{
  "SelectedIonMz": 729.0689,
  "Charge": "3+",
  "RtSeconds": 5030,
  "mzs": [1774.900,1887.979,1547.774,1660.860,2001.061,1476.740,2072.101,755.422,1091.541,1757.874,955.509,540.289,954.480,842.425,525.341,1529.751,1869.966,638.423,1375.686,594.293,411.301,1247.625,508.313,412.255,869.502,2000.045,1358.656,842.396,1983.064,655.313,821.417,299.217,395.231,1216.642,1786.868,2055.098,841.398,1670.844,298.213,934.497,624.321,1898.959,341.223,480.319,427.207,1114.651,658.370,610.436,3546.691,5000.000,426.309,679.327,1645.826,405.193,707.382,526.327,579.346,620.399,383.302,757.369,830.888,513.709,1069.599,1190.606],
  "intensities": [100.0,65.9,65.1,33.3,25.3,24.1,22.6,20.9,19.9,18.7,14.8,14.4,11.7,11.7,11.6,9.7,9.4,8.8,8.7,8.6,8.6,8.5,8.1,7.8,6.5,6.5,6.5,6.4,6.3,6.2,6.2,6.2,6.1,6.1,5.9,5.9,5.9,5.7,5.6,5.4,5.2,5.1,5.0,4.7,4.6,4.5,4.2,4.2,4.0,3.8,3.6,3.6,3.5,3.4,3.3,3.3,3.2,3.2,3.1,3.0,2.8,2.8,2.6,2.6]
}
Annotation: 427.207 = y3 | 540.289 = y4 | 655.313 = y5 | 841.398 = y6 | 954.480 = y7 | 1091.541 = y8 | 1190.606 = y9 | 1247.625 = y10 | 624.321 = y10^2 | 1375.686 = y11 | 1476.740 = y12 | 1547.774 = y13 | 1660.860 = y14 | 1774.900 = y15 | 1887.979 = y16 | 2001.061 = y17 | 2072.101 = y18 | 298.213 = b3 | 411.301 = b4 | 525.341 = b5 | 638.423 = b6 | 1358.656 = y11-NH3 | 1529.751 = y13-H2O | 1757.874 = y15-NH3 | 1869.966 = y16-H2O | 1983.064 = y17-H2O | 2055.098 = y18-NH3 | 508.313 = b5-NH3 | 383.302 = a4 | 412.255 = int(ALLN)
Proposed peptide: LALLNIATQGVHLWDLHDR
Match confidence: 99%
Competing matches: none
Modified residues: none
Formula: C99H157N29O27
Calculated mass: 2184.1804 Da
Intensity explained: 74%
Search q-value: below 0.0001
Neutral mass: 2184.185 Da
Residues the ladder does not order: H17-R19

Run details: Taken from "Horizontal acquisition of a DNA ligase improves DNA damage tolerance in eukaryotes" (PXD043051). Sample origin: Adineta vaga. Experimental condition: material: whole animal soluble protein extract. Proteolysis: trypsin. The experiment used timsTOF Pro as its mass spectrometer.